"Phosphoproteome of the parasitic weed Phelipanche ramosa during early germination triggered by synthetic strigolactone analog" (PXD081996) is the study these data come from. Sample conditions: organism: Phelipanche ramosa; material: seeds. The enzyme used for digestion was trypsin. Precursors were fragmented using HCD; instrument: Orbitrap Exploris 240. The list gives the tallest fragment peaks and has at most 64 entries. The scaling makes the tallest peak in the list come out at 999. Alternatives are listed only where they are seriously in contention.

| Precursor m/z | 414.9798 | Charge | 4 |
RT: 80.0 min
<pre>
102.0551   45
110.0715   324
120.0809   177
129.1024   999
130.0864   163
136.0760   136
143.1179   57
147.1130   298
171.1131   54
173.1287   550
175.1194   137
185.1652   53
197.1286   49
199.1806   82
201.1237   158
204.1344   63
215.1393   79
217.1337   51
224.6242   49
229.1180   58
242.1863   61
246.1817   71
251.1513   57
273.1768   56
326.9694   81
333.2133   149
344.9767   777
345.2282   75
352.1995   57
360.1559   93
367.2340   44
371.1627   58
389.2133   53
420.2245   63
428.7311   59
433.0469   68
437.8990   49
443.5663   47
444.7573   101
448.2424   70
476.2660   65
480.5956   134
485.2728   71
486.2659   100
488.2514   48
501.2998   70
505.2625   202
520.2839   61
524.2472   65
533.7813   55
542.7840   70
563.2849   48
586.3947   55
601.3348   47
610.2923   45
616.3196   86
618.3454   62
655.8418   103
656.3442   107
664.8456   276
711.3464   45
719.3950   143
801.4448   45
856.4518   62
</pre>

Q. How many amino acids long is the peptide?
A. Number of residues: 15.

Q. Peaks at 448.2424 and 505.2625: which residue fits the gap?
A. The two peaks differ by 57.0201; this matches glycine (G), residue mass 57.0215.

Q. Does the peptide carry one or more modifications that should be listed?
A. Yes. What should be reported: deamidation on N12.

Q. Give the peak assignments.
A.
147.11,y1
246.18,y2
333.21,y3
448.24,y4
224.62,y4++
505.26,y5
618.35,y6
719.40,y7
856.45,y8
428.73,y8++
485.27,y9++
542.78,y10++
616.32,y11++
664.85,y12++
443.57,y12+++
486.27,y13+++
201.12,b2
801.44,b7
520.28,b9++
129.10,y1-H2O
130.09,y1-NH3
476.27,y9-H2O++
533.78,y10-H2O++
655.84,y12-H2O++
173.13,a2
143.12,internal-IG-CO
171.11,internal-IG
197.13,internal-TI-H2O
215.14,internal-TI
229.12,internal-DL
242.19,internal-LK
251.15,internal-LH
352.20,internal-LHT
360.16,internal-PFD
488.25,internal-KPFD
711.35,internal-PFDLHT
110.07,Imm-H
120.08,Imm-F
656.34,y12-H2O++ M+1

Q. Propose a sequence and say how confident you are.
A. SLKPFDLHTIGN[Deamidated]SVK - 99%

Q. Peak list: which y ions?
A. y1, y2, y3, y4, y5, y6, y7, y8, y9, y10, y11, y12 and y13.

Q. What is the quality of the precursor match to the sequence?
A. Error in ppm: +1.1 (calculated m/z 414.9793).

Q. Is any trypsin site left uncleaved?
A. None were missed.